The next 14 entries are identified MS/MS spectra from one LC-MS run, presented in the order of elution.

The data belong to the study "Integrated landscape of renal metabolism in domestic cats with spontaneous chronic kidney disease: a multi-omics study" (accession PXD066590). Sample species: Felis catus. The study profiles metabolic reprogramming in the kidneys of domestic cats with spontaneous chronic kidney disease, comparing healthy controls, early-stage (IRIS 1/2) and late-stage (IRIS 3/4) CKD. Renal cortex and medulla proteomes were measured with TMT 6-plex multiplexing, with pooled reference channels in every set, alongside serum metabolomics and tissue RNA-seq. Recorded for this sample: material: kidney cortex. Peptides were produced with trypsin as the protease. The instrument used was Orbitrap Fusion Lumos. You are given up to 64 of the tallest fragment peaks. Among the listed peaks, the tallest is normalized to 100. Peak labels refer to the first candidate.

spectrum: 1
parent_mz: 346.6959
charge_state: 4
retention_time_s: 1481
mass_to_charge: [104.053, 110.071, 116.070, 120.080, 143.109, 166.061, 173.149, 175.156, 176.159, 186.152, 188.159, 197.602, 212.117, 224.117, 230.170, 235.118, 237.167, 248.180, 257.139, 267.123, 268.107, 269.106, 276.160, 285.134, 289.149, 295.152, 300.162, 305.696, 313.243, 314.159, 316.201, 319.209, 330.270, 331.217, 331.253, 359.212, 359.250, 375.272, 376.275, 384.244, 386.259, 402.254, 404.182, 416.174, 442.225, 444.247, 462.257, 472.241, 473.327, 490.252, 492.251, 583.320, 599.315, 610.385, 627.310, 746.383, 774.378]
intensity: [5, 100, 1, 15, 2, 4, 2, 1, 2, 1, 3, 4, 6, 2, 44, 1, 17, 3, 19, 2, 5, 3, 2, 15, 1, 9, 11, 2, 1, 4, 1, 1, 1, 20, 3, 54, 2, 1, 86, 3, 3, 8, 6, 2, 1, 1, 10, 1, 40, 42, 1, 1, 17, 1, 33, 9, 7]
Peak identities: 110.071 is Imm-H; 376.275 is y1; 359.212 is b1; 230.170 is tag ion; 490.252 is b2; 473.327 is y2; 627.310 is b3; 331.217 is a1; 257.139 is internal HF-CO; 599.315 is a3; 237.167 is y2 2+; 285.134 is internal HF; 120.080 is Imm-F; 462.257 is a2; 746.383 is a4; 774.378 is b4; 104.053 is Imm-M; 314.159 is b3 2+; 269.106 is internal MH; 359.250 is y1-NH3; 416.174 is internal MHF; 305.696 is y3 2+; 472.241 is b2-H2O; 235.118 is internal HP; 610.385 is y3
Interpretation: [+229.1629]-EMHFHPK[+229.1629]
Confidence: 0.99

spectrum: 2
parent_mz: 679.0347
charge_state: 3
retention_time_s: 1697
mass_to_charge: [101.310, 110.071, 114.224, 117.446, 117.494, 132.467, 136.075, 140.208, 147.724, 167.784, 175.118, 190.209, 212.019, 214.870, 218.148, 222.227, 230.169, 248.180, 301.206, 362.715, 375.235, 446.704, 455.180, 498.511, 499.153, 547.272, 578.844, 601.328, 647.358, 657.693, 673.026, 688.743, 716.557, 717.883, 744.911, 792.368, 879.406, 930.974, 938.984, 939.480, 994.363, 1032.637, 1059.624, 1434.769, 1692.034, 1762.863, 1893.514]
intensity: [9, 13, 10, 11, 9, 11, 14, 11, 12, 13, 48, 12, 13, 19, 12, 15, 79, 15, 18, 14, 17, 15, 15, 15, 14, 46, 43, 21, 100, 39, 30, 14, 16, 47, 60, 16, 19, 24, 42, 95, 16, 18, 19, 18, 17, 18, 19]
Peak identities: 230.169 is tag ion; 744.911 is y12 2+; 175.118 is y1; 717.883 is b10 2+; 547.272 is b3; 578.844 is y8 2+; 673.026 is parent-H2O 3+; 601.328 is y5; 1059.624 is y7; 879.406 is b7; 301.206 is b1; 1434.769 is b10; 375.235 is y3; 792.368 is b6
Interpretation: [+229.1629]-AMDASSSPTK[+229.1629]PETVR
Confidence: 0.99

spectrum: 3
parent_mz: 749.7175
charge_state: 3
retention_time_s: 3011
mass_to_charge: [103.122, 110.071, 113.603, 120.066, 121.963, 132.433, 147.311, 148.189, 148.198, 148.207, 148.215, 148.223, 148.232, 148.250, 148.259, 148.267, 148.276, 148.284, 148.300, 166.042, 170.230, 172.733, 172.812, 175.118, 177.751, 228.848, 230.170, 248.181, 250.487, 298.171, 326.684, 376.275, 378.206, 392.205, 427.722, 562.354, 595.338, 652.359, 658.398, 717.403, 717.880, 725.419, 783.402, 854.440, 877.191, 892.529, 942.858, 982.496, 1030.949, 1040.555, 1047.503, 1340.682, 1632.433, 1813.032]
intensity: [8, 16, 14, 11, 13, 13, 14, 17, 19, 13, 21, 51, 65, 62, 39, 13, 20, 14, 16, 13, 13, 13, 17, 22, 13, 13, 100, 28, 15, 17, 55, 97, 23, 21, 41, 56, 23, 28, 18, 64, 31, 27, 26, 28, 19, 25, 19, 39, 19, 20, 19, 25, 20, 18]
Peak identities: 230.170 is tag ion; 376.275 is y1; 562.354 is y2; 326.684 is b4 2+; 427.722 is b6 2+; 982.496 is b7; 652.359 is b4; 854.440 is b6; 725.419 is y3; 783.402 is b5; 595.338 is b3; 392.205 is b5 2+; 298.171 is b3 2+; 110.071 is Imm-H
Interpretation: [+229.1629]-EVHGMAQPSQNNYWK[+229.1629]
Confidence: 0.99

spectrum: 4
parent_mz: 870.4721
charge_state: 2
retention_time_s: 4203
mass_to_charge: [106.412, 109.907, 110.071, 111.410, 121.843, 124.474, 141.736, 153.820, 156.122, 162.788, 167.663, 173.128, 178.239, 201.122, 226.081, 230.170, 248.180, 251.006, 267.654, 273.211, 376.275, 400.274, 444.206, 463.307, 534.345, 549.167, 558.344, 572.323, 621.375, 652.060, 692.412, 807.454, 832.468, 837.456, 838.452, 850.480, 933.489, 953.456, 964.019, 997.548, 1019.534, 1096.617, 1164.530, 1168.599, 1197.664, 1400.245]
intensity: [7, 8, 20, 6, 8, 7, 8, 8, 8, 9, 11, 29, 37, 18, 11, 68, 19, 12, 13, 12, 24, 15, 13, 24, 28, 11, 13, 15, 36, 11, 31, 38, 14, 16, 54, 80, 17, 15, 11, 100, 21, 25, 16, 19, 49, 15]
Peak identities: 230.170 is tag ion; 807.454 is y6; 376.275 is y1; 1019.534 is y8; 933.489 is b7; 400.274 is b2; 558.344 is b4; 273.211 is a1
Interpretation: [+229.1629]-AVTGYPDPYGGGK[+229.1629]
Confidence: 0.90

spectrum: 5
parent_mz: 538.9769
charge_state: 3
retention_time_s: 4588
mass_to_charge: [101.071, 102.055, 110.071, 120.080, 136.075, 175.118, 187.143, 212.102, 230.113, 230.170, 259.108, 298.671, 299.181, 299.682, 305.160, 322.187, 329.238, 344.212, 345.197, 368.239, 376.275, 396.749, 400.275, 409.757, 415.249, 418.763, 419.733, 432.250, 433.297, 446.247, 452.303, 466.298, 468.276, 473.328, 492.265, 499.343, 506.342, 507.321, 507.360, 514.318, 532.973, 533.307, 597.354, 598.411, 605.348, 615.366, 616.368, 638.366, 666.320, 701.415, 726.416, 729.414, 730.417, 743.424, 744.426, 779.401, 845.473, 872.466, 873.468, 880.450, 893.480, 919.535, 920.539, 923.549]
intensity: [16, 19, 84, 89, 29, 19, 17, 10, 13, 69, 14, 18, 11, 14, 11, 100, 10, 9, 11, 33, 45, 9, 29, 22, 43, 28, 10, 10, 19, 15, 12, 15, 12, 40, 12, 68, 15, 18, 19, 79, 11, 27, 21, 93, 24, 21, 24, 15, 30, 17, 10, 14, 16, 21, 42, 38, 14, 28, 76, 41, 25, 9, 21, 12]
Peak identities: 322.187 is y2; 598.411 is b4; 120.080 is Imm-F; 110.071 is Imm-H; 230.170 is tag ion; 499.343 is b3; 880.450 is y7; 779.401 is y6; 368.239 is b5 2+; 666.320 is y5; 400.275 is b2; 418.763 is b6 2+; 409.757 is b6-H2O 2+; 175.118 is y1; 101.071 is Imm-Q; 466.298 is b7-H2O 2+; 638.366 is b10-H2O 2+; 230.113 is internal QT; 532.973 is parent-H2O 3+; 305.160 is y2-NH3; 329.238 is b1; 212.102 is internal QT-H2O
Interpretation: [+229.1629]-VAVVHTLQTDFR
Confidence: 0.99

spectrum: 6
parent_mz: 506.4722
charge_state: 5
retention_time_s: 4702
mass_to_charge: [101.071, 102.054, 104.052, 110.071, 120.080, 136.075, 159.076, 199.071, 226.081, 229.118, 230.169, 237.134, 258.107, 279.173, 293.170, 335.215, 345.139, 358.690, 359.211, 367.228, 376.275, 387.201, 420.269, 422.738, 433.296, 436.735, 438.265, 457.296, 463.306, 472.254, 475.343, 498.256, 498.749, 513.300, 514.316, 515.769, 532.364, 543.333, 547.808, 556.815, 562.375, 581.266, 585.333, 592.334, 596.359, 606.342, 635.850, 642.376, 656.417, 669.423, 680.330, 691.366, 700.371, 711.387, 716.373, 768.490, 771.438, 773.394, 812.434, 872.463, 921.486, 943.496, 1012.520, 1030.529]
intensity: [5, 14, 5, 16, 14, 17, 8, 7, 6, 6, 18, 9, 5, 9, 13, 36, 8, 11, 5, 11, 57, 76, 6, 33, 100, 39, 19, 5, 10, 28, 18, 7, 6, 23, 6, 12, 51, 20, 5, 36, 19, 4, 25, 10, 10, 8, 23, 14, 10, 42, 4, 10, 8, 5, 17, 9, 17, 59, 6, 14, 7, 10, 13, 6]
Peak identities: 433.296 is y2; 387.201 is b5 2+; 773.394 is b5; 376.275 is y1; 532.364 is y3; 669.423 is y4; 436.735 is b6 2+; 556.815 is y9 2+; 335.215 is y4 2+; 472.254 is b7 2+; 585.333 is b3; 635.850 is y11 2+; 513.300 is y8 2+; 438.265 is b2; 230.169 is tag ion; 716.373 is b4; 110.071 is Imm-H; 872.463 is b6; 102.054 is Imm-E; 120.080 is Imm-F; 293.170 is b3 2+; 1012.520 is b8-H2O; 515.769 is b8 2+; 358.690 is b4 2+; 367.228 is b1; 691.366 is y12-H2O 2+; 943.496 is b7; 592.334 is y10 2+; 237.134 is internal VH; 768.490 is y5; 700.371 is y12 2+; 345.139 is internal ASGE; 159.076 is internal AS; 420.269 is y6 2+; 1030.529 is b8; 229.118 is internal VE; 104.052 is Imm-M; 258.107 is internal GEA; 547.808 is y9-H2O 2+
Interpretation: [+229.1629]-HAFMGVASVESASGEAVHVGK[+229.1629]
Confidence: 0.99

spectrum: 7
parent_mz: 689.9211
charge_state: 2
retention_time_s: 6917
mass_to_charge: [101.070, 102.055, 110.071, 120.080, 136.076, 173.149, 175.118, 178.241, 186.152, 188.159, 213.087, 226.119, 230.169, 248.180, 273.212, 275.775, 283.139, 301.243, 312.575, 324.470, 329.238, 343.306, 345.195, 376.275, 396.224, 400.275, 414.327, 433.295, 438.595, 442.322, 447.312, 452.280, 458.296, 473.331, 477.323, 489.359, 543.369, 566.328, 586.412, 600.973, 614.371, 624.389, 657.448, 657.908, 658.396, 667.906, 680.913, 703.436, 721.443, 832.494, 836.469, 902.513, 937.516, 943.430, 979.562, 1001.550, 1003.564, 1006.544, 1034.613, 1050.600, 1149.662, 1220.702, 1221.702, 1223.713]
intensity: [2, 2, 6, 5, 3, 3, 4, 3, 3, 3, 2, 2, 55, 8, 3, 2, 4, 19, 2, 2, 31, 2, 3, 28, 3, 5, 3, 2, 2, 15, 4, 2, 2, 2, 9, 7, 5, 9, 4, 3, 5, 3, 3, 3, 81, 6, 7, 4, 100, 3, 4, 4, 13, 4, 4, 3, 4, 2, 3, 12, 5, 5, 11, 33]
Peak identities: 721.443 is y4; 658.396 is b4; 230.169 is tag ion; 329.238 is b1; 376.275 is y1; 301.243 is a1; 442.322 is b2; 937.516 is y6; 1050.600 is y7; 477.323 is y2; 680.913 is parent-H2O 2+; 120.080 is Imm-F; 543.369 is b3; 902.513 is b6; 836.469 is y5; 703.436 is y4-H2O; 1003.564 is b7; 414.327 is a2; 624.389 is y3; 213.087 is internal DP
Interpretation: [+229.1629]-VITDPFTK[+229.1629]
Confidence: 0.99

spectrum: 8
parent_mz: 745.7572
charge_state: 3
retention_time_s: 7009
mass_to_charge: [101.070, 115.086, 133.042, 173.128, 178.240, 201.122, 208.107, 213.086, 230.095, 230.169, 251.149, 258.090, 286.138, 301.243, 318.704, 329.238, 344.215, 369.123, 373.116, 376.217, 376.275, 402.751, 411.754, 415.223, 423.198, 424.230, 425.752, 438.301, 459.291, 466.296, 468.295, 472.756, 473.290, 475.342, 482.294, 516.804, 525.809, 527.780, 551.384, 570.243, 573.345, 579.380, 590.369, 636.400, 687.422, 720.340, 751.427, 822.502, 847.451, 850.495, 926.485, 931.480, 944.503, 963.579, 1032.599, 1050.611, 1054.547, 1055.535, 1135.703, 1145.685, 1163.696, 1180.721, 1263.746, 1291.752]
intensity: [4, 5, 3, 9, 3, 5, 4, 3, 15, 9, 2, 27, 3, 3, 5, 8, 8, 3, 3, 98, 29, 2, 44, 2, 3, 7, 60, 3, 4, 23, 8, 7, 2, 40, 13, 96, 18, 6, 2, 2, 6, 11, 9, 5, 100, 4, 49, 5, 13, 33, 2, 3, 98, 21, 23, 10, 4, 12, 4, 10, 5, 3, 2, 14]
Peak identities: 687.422 is y4; 376.217 is b5 2+; 944.503 is y6; 516.804 is b8-H2O 2+; 425.752 is b6 2+; 751.427 is b5; 475.342 is y2; 850.495 is b6; 376.275 is y1; 258.090 is internal PC[+57.0215]; 1032.599 is b8-H2O; 466.296 is b2; 963.579 is b7; 525.809 is b8 2+; 230.095 is internal PC[+57.0215]-CO; 1291.752 is b10; 482.294 is b7 2+; 847.451 is y5; 1055.535 is y7-NH3; 579.380 is b3; 1145.685 is b9-H2O; 1050.611 is b8; 173.128 is internal IS-CO; 590.369 is y3; 230.169 is tag ion; 329.238 is b1; 344.215 is y4 2+; 472.756 is y6 2+; 424.230 is y5 2+; 573.345 is y3-NH3; 527.780 is y7-H2O 2+; 201.122 is internal IS; 1163.696 is b9; 822.502 is a6; 636.400 is b4; 318.704 is b4 2+; 101.070 is Imm-Q; 1054.547 is y7-H2O; 1135.703 is a9; 373.116 is internal C[+57.0215]PD; 133.042 is Imm-C(cam); 438.301 is a2; 213.086 is internal PD; 301.243 is a1; 423.198 is internal HLGD; 286.138 is internal LGD; 473.290 is b7-H2O 2+; 926.485 is y6-H2O; 415.223 is y5-H2O 2+; 551.384 is a3; 251.149 is internal HL
Interpretation: [+229.1629]-VHLGDVISIQPC[+57.0215]PDVK[+229.1629]
Confidence: 0.99

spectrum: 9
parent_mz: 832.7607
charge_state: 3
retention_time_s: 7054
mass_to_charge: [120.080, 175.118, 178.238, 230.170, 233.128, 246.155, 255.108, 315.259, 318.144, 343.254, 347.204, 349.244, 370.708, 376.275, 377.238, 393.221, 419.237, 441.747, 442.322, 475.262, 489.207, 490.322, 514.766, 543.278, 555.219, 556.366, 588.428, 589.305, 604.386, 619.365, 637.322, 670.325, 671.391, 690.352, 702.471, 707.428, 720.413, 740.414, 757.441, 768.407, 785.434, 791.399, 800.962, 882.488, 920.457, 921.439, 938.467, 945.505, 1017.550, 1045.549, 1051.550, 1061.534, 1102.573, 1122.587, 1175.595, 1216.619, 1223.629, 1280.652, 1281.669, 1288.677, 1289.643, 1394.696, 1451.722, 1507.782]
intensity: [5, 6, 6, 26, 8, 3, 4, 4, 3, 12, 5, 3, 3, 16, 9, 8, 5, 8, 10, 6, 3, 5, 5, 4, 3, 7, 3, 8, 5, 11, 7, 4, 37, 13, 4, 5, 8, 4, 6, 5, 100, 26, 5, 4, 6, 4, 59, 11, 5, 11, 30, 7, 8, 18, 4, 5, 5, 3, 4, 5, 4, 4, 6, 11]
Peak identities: 785.434 is b5; 938.467 is y9; 671.391 is b4; 1051.550 is y10; 791.399 is y8; 230.170 is tag ion; 1122.587 is y11; 690.352 is y7; 343.254 is b1; 1045.549 is b7; 442.322 is b2; 589.305 is y6; 1102.573 is b8; 556.366 is b3; 175.118 is y1; 1451.722 is y15; 757.441 is a5; 475.262 is y5; 920.457 is y9-H2O; 768.407 is b5-NH3; 347.204 is y3; 1216.619 is b9; 1223.629 is y12; 120.080 is Imm-F; 1017.550 is a7; 315.259 is a1; 882.488 is b6; 921.439 is y9-NH3; 1394.696 is y14; 1280.652 is y13; 318.144 is internal PYG; 246.155 is y2; 489.207 is internal PYGNG
Interpretation: [+229.1629]-IVNDNPYGNGTAIFTTNGATAR
Confidence: 0.99

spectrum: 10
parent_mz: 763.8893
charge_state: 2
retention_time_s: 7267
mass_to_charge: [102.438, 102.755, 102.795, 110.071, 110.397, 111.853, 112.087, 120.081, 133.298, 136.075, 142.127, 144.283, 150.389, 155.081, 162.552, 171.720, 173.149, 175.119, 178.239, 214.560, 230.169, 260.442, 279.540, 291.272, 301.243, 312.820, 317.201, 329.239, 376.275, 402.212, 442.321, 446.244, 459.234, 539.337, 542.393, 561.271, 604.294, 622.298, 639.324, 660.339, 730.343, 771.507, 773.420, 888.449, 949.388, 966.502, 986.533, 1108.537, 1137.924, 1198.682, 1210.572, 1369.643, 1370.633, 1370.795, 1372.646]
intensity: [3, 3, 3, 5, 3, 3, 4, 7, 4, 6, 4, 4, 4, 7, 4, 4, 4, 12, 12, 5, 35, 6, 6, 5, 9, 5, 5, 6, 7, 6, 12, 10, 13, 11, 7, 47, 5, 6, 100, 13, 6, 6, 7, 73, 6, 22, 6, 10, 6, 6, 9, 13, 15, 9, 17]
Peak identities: 639.324 is y5; 888.449 is b6; 561.271 is b3; 230.169 is tag ion; 966.502 is y8; 459.234 is y4-NH3; 660.339 is b4; 175.119 is y1; 1108.537 is b8; 446.244 is b2; 1210.572 is y10; 773.420 is b5; 155.081 is internal GP; 120.081 is Imm-F; 402.212 is y3-NH3; 622.298 is y5-NH3; 136.075 is Imm-Y; 317.201 is b1; 112.087 is Imm-R-NH3
Interpretation: [+229.1629]-SEDVLDYGPFR
Confidence: 0.99

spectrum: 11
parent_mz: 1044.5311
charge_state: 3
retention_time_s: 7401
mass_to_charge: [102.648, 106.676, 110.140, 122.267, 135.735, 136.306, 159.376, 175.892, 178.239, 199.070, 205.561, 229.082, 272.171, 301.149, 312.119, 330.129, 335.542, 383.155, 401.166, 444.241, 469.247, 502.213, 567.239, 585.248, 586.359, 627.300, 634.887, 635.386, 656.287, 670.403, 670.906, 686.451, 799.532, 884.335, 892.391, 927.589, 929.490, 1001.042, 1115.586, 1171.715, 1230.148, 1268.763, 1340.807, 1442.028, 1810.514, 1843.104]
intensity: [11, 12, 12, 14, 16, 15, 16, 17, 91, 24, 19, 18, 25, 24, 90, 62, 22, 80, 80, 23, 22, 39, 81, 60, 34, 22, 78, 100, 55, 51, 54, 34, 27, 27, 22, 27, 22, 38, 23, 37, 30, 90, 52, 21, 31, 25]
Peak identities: 635.386 is y9 2+ 13C; 312.119 is b3-H2O; 1268.763 is y9; 401.166 is b4; 383.155 is b4-H2O; 634.887 is y9 2+; 330.129 is b3; 585.248 is b6-H2O; 656.287 is b7-H2O; 670.906 is y10 2+ 13C; 670.403 is y10 2+; 502.213 is b5; 1171.715 is y8; 586.359 is y8 2+; 686.451 is y4; 799.532 is y5; 927.589 is y6; 272.171 is y2; 301.149 is internal ASAA; 229.082 is b2
Interpretation: [+42.0106]-ADTATTASAAAASAANTSTDAPPFQLGK[+229.1629]PR
Confidence: 0.90

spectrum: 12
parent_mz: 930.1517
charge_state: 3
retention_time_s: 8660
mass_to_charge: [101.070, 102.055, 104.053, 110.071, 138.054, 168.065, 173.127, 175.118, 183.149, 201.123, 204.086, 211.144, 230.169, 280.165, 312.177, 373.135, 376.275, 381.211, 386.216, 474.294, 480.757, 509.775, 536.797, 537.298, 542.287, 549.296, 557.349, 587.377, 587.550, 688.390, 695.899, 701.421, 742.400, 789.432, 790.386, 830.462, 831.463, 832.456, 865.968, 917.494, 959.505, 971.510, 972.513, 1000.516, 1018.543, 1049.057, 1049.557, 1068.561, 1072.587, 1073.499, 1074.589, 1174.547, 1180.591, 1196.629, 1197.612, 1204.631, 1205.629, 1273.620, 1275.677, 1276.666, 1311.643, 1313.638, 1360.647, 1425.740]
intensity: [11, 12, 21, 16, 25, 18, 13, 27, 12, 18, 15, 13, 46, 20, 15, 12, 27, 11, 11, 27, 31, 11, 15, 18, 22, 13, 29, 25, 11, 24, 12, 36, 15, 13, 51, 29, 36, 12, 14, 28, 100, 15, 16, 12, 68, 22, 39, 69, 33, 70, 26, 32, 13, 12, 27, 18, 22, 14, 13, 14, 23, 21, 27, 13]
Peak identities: 1073.499 is y10; 1018.543 is b7; 790.386 is y7; 230.169 is tag ion; 1174.547 is y11; 557.349 is b3; 917.494 is b6; 175.118 is y1; 1360.647 is y13; 688.390 is b4; 104.053 is Imm-M; 1273.620 is y12; 789.432 is b5; 102.055 is Imm-E; 1000.516 is y19 2+; 101.070 is Imm-Q
Interpretation: [+229.1629]-DIVMTQTPLSLSVTPGEPASISC[+57.0215]R
Confidence: 0.90

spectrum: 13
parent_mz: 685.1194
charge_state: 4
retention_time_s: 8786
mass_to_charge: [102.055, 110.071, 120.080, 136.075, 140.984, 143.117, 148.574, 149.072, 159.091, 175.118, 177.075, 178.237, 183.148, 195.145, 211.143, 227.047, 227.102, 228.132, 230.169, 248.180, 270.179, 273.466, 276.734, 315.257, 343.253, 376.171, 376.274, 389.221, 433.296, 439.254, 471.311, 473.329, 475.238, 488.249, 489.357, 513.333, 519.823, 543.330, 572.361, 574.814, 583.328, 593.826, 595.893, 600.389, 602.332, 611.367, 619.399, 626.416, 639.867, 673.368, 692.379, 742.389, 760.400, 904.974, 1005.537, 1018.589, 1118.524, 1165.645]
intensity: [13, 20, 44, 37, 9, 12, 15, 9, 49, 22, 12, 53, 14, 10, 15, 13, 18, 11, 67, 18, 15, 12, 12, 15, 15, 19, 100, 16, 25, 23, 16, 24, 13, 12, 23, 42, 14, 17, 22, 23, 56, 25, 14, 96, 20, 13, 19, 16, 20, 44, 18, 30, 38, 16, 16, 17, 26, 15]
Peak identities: 376.274 is y1; 230.169 is tag ion; 583.328 is y8 2+; 159.091 is Imm-W; 673.368 is b5; 513.333 is y2; 760.400 is b6; 742.389 is b6-H2O; 1118.524 is b9; 439.254 is internal LDLP; 574.814 is y8-NH3 2+; 639.867 is y9 2+; 110.071 is Imm-H; 602.332 is b4; 626.416 is y3; 389.221 is y8 3+; 1165.645 is y8; 102.055 is Imm-E
Interpretation: [+229.1629]-GDSLASWDGILDLPEQNAIHK[+229.1629]
Confidence: 0.90

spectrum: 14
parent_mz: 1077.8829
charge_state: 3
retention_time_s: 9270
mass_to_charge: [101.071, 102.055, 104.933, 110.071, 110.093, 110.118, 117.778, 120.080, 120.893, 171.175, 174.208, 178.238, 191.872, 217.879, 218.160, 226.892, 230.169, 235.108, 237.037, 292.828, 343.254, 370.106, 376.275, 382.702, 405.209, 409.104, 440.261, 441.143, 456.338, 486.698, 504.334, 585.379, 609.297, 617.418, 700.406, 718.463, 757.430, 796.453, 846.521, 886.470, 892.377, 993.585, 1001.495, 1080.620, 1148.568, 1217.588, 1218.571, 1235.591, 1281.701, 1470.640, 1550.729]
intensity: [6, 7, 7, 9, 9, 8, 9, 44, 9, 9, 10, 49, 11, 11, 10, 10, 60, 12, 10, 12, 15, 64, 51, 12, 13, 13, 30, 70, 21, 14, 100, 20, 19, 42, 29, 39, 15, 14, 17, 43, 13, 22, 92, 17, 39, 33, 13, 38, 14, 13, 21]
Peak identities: 504.334 is y2; 1001.495 is b7; 230.169 is tag ion; 376.275 is y1; 120.080 is Imm-F; 886.470 is b6; 617.418 is y3; 1148.568 is b8; 718.463 is y4; 1235.591 is b9; 1217.588 is b9-H2O; 700.406 is b4; 993.585 is y6; 1550.729 is b12; 456.338 is b2; 585.379 is b3; 1080.620 is y7; 846.521 is y5; 343.254 is b1; 757.430 is b5; 1281.701 is y9; 235.108 is internal FS; 102.055 is Imm-E; 101.071 is Imm-Q
Interpretation: [+229.1629]-LLEDGEDFSLSDALDTSNSFQTIQK[+229.1629]
Confidence: 0.99